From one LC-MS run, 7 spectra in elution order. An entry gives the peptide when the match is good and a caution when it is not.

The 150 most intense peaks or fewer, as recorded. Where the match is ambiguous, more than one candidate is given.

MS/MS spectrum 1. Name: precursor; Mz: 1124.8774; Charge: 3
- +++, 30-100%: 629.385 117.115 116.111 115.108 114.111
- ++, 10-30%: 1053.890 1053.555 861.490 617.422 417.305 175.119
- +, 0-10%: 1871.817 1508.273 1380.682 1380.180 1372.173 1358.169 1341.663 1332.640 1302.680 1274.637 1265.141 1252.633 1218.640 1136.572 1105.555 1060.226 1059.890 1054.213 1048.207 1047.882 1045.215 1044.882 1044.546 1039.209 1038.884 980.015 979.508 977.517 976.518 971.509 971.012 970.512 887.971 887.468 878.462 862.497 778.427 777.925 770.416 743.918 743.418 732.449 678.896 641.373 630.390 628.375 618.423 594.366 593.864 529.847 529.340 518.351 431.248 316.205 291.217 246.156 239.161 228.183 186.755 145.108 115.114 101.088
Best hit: (+144.10)-K(+144.10)PDGVK(+144.10)ES(+79.97)TESSNTT(+79.97)IEDEDVK(+144.10)AR at M+1 (30%) or (+144.10)-K(+144.10)PDGVK(+144.10)ES(+79.97)TESSNT(+79.97)TIEDEDVK(+144.10)AR at M+1 (25%) or (+144.10)-K(+144.10)PDGVK(+144.10)ES(+79.97)TESS(+79.97)NTTIEDEDVK(+144.10)AR at M+1 (15%) or (+144.10)-K(+144.10)PDGVK(+144.10)ES(+79.97)TES(+79.97)SNTTIEDEDVK(+144.10)AR at M+1 (15%)
The fragments leave the site open.
Protein: Calcium/calmodulin-dependent protein kinase type II subunit delta (Camk2d, Q6PHZ2)
Fragment assignments, taking the likeliest candidate:
- reporter ion, 114.111
- reporter ion, 115.108
- reporter ion, 115.114
- reporter ion, 116.111
- reporter ion, 117.115
- tag ion, 145.108
- y1, 175.119
- y2, 246.156
- b1, 417.305
- y6^2+, 431.248
- y3, 518.351
- b6^2+, 529.340
- b7^2+, 593.864
- b7^2+ isotope, 594.366
- y4, 617.422
- y4 isotope, 618.423
- b8-H3PO4^2+, 628.375
- b3, 629.385
- b3 isotope, 630.390
- int PDGVK(+144.10), 641.373
- b9-H3PO4^2+, 678.896
- y5, 732.449
- b10-H3PO4^2+, 743.418
- b10-H3PO4^2+ isotope, 743.918
- int PDGVK(+144.10)E, 770.416
- y6, 861.490
- y6 isotope, 862.497
- b13-H3PO4^2+, 887.468
- b13-H3PO4^2+ isotope, 887.971
- y7, 976.518
- y7 isotope, 977.517
- y8, 1105.555
- y9, 1218.640

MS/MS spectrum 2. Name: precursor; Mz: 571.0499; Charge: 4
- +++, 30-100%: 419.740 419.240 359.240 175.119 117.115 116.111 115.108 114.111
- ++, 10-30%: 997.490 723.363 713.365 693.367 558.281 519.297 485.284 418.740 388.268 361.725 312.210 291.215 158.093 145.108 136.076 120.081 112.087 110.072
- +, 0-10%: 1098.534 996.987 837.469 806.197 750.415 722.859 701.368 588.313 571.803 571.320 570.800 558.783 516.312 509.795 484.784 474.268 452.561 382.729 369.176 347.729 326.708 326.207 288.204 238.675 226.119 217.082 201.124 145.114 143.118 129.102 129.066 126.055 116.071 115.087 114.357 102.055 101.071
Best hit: (+144.10)-SK(+144.10)FADLSEAANRN(+0.98)NDALR (65%) or (+144.10)-SK(+144.10)FADLSEAAN(+0.98)RNNDALR (25%) or (+144.10)-SK(+144.10)FADLSEAANRNN(+0.98)DALR (5%)
The fragments leave the site open.
Protein: Vimentin (Vim, P20152)
Fragment assignments, taking the likeliest candidate:
- immonium E, 102.055
- immonium R-NH3, 112.087
- reporter ion, 114.111
- reporter ion, 115.108
- reporter ion, 116.111
- reporter ion, 117.115
- immonium F, 120.081
- tag ion, 145.108
- y1-NH3, 158.093
- y1, 175.119
- int LS, 201.124
- int SE, 217.082
- y2, 288.204
- b3^2+, 326.207
- b3^2+ isotope, 326.708
- y3, 359.240
- b4^2+, 361.725
- b5^2+, 419.240
- b5^2+ isotope, 419.740
- y4, 474.268
- b7^2+, 519.297
- y10^2+, 558.281
- y10^2+ isotope, 558.783
- y5, 588.313
- y13^2+, 722.859
- b5, 837.469
- b16^2+, 997.490
- y10-NH3, 1098.534

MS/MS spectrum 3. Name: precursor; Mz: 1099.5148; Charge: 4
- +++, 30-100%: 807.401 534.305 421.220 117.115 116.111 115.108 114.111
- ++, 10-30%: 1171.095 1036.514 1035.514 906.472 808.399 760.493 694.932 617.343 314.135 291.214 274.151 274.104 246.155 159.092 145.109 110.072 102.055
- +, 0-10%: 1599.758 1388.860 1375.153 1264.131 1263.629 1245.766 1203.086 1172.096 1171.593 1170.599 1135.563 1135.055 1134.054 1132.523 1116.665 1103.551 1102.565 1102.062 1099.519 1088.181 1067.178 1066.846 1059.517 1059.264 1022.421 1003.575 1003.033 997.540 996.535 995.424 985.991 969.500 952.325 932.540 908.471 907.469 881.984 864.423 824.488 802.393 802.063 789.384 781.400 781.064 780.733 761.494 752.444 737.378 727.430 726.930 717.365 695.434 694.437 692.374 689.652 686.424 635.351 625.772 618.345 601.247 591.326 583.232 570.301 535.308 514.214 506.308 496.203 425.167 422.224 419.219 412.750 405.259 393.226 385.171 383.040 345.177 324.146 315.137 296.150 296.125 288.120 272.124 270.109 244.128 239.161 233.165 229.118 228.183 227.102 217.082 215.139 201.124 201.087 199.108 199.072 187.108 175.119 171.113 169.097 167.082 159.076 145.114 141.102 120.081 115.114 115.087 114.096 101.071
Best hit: (+144.10)-EFITGDVEPTDAESAWHS(+79.97)ENEEEDK(+144.10)LAGDM(+15.99)K(+144.10)NK(+144.10) at M+1 (55%) or (+144.10)-EFITGDVEPTDAES(+79.97)AWHSENEEEDK(+144.10)LAGDM(+15.99)K(+144.10)NK(+144.10) at M+1 (20%) or (+144.10)-EFITGDVEPT(+79.97)DAESAWHSENEEEDK(+144.10)LAGDM(+15.99)K(+144.10)NK(+144.10) at M+1 (15%)
The fragments leave the site open.
Protein: Nucleosome assembly protein 1-like 4 (Nap1l4, Q78ZA7)
Fragment assignments, taking the likeliest candidate:
- immonium E, 102.055
- immonium H, 110.072
- reporter ion, 114.111
- reporter ion, 115.108
- reporter ion, 115.114
- reporter ion, 116.111
- reporter ion, 117.115
- immonium F, 120.081
- tag ion, 145.109
- int TG, 159.076
- immonium W, 159.092
- int PT-CO, 171.113
- int TD-H2O, 199.072
- int PT, 199.108
- int AE, 201.087
- int VE-CO, 201.124
- int IT, 215.139
- int TD, 217.082
- int EP, 227.102
- int VE, 229.118
- a1, 246.155
- int TDA-H2O, 270.109
- int GDV, 272.124
- int TGD, 274.104
- b1, 274.151
- int TDA, 288.120
- y1, 291.214
- int PTD-H2O, 296.125
- int WH-CO, 296.150
- int PTD, 314.135
- int PTD isotope, 315.137
- int WH, 324.146
- int PTDA, 385.171
- a2, 393.226
- y2, 405.259
- y4^2+, 412.750
- b2, 421.220
- b2 isotope, 422.224
- a3, 506.308
- int PTDAE, 514.214
- b3, 534.305
- b3 isotope, 535.308
- int PTDAES, 601.247
- b4-H2O, 617.343
- b4-H2O isotope, 618.345
- b4, 635.351
- b5, 692.374
- y9-CH4SO^2+, 694.932
- y9-CH4SO^2+ isotope, 695.434
- y9^2+, 726.930
- y9^2+ isotope, 727.430
- y4-CH4SO, 760.493
- y4-CH4SO isotope, 761.494
- b6-H2O, 789.384
- b6, 807.401
- b6 isotope, 808.399
- y4, 824.488
- b7, 906.472
- b7 isotope, 907.469
- b7 2nd isotope, 908.471
- y6-CH4SO, 932.540
- y13-NH3^2+, 969.500
- y6, 996.535
- y6 isotope, 997.540
- y7-CH4SO, 1003.575
- b8, 1035.514
- b8 isotope, 1036.514
- y8-CH4SO, 1116.665
- y16-H3PO4^2+, 1134.054
- y9-CH4SO, 1388.860

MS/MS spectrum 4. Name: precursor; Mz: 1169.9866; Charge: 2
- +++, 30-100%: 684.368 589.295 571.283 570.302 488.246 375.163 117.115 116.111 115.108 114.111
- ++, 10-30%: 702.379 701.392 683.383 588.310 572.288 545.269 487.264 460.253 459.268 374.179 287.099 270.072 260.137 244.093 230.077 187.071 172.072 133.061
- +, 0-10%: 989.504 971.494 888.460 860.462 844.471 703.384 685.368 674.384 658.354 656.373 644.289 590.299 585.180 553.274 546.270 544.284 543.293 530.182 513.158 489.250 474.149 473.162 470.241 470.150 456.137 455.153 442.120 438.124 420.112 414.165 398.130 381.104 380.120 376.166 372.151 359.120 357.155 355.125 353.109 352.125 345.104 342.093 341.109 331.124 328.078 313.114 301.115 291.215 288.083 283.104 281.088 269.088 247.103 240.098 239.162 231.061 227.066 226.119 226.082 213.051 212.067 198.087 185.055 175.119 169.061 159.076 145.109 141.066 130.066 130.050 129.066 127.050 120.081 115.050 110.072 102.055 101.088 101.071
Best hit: (+144.10)-DN(+0.98)LTLWTSDQQDDDGGEGNN (90%)
Mods: an iTRAQ 4-plex tag on the N-terminus and deamidation on N2
Precursor error: -0.2 ppm
Share of listed intensity explained: 69%
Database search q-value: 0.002
Protein: 14-3-3 protein gamma (Ywhag, P61982)
Fragment assignments:
- immonium Q, 101.071
- immonium E, 102.055
- reporter ion, 114.111
- y1-H2O, 115.050
- reporter ion, 115.108
- reporter ion, 116.111
- reporter ion, 117.115
- y1, 133.061
- tag ion, 145.109
- int GE-CO, 159.076
- int GE-H2O, 169.061
- int GN, 172.072
- int GE, 187.071
- y2-NH3, 230.077
- int DD, 231.061
- int DQ, 244.093
- y2, 247.103
- b1, 260.137
- int EGN-H2O, 283.104
- y3-NH3, 287.099
- int DDG, 288.083
- int EGN, 301.115
- int SDQ-H2O, 313.114
- int SDQ, 331.124
- int DDGG, 345.104
- b2-H2O, 357.155
- int QDD, 359.120
- int DQQ, 372.151
- b2, 375.163
- b2 isotope, 376.166
- a3, 460.253
- b3-H2O, 470.241
- y5-NH3, 473.162
- int QDDD, 474.149
- b3, 488.246
- b3 isotope, 489.250
- y6-NH3, 530.182
- b4-H2O, 571.283
- b4-H2O isotope, 572.288
- b4, 589.295
- b4 isotope, 590.299
- a5, 674.384
- b5-H2O, 684.368
- b5-H2O isotope, 685.368
- b5, 702.379
- b5 isotope, 703.384
- a6, 860.462
- b6, 888.460
- b7-H2O, 971.494
- b7, 989.504

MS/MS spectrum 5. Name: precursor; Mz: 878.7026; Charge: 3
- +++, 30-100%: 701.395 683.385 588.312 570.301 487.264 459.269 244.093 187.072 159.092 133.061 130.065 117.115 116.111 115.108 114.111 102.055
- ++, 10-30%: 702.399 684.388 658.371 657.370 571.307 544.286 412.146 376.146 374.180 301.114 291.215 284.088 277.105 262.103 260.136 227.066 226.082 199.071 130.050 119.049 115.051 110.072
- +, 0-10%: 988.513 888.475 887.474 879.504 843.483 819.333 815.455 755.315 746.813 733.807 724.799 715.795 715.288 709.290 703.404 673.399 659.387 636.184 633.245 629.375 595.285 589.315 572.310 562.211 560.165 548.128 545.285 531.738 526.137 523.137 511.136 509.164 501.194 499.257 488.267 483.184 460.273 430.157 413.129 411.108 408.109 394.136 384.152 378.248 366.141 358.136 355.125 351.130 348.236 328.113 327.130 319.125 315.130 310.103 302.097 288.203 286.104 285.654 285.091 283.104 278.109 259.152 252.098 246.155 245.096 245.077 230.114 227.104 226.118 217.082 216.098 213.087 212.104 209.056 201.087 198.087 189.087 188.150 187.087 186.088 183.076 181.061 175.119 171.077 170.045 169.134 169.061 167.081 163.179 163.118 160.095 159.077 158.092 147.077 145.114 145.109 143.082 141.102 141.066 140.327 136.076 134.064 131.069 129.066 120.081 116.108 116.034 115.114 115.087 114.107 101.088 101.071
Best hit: (+144.10)-DNLTLWTS(+79.97)DTQGDEAEAGEGGEN at M+1 (55%) or (+144.10)-DNLTLWTSDT(+79.97)QGDEAEAGEGGEN at M+1 (25%) or (+144.10)-DNLTLWT(+79.97)SDTQGDEAEAGEGGEN at M+1 (15%)
The fragments leave the site open.
Protein: 14-3-3 protein zeta/delta (Ywhaz, P63101)
Fragment assignments, taking the likeliest candidate:
- immonium Q, 101.071
- immonium E, 102.055
- reporter ion, 114.107
- reporter ion, 114.111
- y1-H2O, 115.051
- reporter ion, 115.108
- reporter ion, 115.114
- reporter ion, 116.108
- reporter ion, 116.111
- reporter ion, 117.115
- int AG, 129.066
- y1, 133.061
- y1 isotope, 134.064
- tag ion, 145.109
- int QG-CO, 158.092
- int GE-CO, 159.077
- immonium W, 159.092
- immonium W isotope, 160.095
- int GE-H2O, 169.061
- int EA-H2O, 183.076
- int QG, 186.088
- int GE, 187.072
- int DT-CO, 189.087
- int DT-H2O, 199.071
- int EA, 201.087
- int TQ-H2O, 212.104
- int DT, 217.082
- int TQ, 230.114
- y2-H2O, 244.093
- y2-NH3, 245.077
- y2-H2O isotope, 245.096
- b1, 260.136
- y2, 262.103
- y3-H2O, 301.114
- y3-NH3, 302.097
- int AGEG, 315.130
- y3, 319.125
- y4-H2O, 358.136
- b2, 374.180
- y4, 376.146
- int QGDE, 430.157
- a3, 459.269
- a3 isotope, 460.273
- b3, 487.264
- b3 isotope, 488.267
- y6, 562.211
- b4-H2O, 570.301
- b4-H2O isotope, 571.307
- b4-H2O 2nd isotope, 572.310
- b4, 588.312
- b4 isotope, 589.315
- y7, 633.245
- a5, 673.399
- b5-H2O, 683.385
- b5-H2O isotope, 684.388
- b5, 701.395
- b5 isotope, 702.399
- b5 2nd isotope, 703.404
- b6, 887.474
- b6 isotope, 888.475

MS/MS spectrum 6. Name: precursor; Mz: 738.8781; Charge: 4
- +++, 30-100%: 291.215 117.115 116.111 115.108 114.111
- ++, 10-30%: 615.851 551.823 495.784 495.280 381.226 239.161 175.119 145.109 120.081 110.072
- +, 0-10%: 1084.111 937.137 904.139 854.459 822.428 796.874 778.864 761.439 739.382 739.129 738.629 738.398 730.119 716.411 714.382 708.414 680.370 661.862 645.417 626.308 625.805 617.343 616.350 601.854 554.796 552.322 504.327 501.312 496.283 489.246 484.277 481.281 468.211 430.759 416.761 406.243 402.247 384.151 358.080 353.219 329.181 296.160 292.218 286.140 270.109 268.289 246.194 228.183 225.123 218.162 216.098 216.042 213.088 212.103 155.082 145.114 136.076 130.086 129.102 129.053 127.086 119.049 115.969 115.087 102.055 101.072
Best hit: (+144.10)-TNEK(+144.10)VELQELNDRFANY(+79.97)IDK(+144.10) at M+1 (95%)
Mods: an iTRAQ 4-plex tag on the N-terminus, an iTRAQ 4-plex tag on K4, phosphorylation on Y17 and an iTRAQ 4-plex tag on K20
Share of listed intensity explained: 73%
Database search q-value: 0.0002
Protein: Vimentin (Vim, P20152)
Fragment assignments:
- immonium Q, 101.072
- immonium E, 102.055
- reporter ion, 114.111
- reporter ion, 115.108
- reporter ion, 116.111
- reporter ion, 117.115
- immonium F, 120.081
- immonium Y, 136.076
- tag ion, 145.109
- immonium Y(ph), 216.042
- a1, 218.162
- y1, 291.215
- y1 isotope, 292.218
- int NY(+79.97), 358.080
- b4^2+, 381.226
- int EK(+144.10), 402.247
- y2, 406.243
- b5^2+, 430.759
- int LQEL, 484.277
- b3, 489.246
- b6^2+, 495.280
- b6^2+ isotope, 495.784
- b6^2+ 2nd isotope, 496.283
- y3-H2O, 501.312
- b7^2+, 551.823
- b7^2+ isotope, 552.322
- b8^2+, 615.851
- b8^2+ isotope, 616.350
- y8^2+, 625.805
- y8^2+ isotope, 626.308
- b9^2+, 680.370
- precursor^4+, 738.629
- b4, 761.439
- y11^2+, 796.874

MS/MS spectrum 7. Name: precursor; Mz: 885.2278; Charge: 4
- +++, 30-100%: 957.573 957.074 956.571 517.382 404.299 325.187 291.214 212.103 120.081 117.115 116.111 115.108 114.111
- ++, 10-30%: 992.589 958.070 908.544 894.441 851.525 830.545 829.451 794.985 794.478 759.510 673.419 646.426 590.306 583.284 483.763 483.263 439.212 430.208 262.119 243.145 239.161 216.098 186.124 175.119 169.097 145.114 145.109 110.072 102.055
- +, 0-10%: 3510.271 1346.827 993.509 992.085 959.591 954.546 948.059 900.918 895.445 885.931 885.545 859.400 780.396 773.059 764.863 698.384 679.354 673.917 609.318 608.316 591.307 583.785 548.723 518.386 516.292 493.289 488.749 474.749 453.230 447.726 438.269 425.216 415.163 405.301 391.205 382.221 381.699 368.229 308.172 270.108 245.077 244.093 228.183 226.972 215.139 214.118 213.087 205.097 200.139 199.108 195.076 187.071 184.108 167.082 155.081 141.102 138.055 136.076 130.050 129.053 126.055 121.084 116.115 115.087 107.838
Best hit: YGK(+144.10)DATNVGDEGGFAPNILENK(+144.10)EALELLK(+144.10) (99%)
Mods: an iTRAQ 4-plex tag on K3, an iTRAQ 4-plex tag on K22 and an iTRAQ 4-plex tag on K29
Precursor error: +2.6 ppm
Share of listed intensity explained: 81%
Protein: Alpha-enolase (Eno1, P17182)
Fragment assignments:
- immonium E, 102.055
- reporter ion, 114.111
- reporter ion, 115.108
- reporter ion, 116.111
- reporter ion, 116.115
- reporter ion, 117.115
- immonium F, 120.081
- immonium F isotope, 121.084
- immonium Y, 136.076
- int AP-CO, 141.102
- tag ion, 145.109
- int AP, 169.097
- int PN-CO, 184.108
- int NV-CO, 186.124
- int DA, 187.071
- int GF, 205.097
- int PN, 212.103
- int NV, 214.118
- int TN, 216.098
- int EN, 244.093
- int DE, 245.077
- int GGF, 262.119
- y1, 291.214
- int PNI, 325.187
- b6-H2O^2+, 381.699
- y2, 404.299
- y2 isotope, 405.301
- int FAPN, 430.208
- int PNIL, 438.269
- b7-NH3^2+, 439.212
- b7^2+, 447.726
- b8-NH3^2+, 488.749
- b3, 493.289
- int ENK(+144.10), 516.292
- y3, 517.382
- y3 isotope, 518.386
- b10^2+, 583.284
- b10^2+ isotope, 583.785
- b4-H2O, 590.306
- b4-H2O isotope, 591.307
- b4, 608.316
- b4 isotope, 609.318
- y4, 646.426
- y9^2+, 673.419
- y9^2+ isotope, 673.917
- b5, 679.354
- y5, 759.510
- b6, 780.396
- y11^2+, 794.478
- y11^2+ isotope, 794.985
- y6, 830.545
- b7, 894.441
- b7 isotope, 895.445
- y14-NH3^2+, 948.059
- y14^2+, 956.571
- y14^2+ isotope, 957.074
- y14^2+ 2nd isotope, 957.573
- y14^2+ 3rd isotope, 958.070
- y7, 959.591
- y15^2+, 992.085
- y15^2+ isotope, 992.589
- b8, 993.509

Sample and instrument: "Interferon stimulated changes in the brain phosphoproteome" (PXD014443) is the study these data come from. This sample is of Mus musculus origin. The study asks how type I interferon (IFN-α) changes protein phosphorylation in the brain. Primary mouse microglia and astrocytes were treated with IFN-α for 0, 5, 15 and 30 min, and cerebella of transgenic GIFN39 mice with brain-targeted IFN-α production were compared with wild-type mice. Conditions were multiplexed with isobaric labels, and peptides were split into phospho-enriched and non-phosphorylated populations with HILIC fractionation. Recorded for this sample: material: primary astrocytes; extract: singly phosphorylated peptides; fraction: 2. Protease used: trypsin. Spectra were acquired on Q Exactive.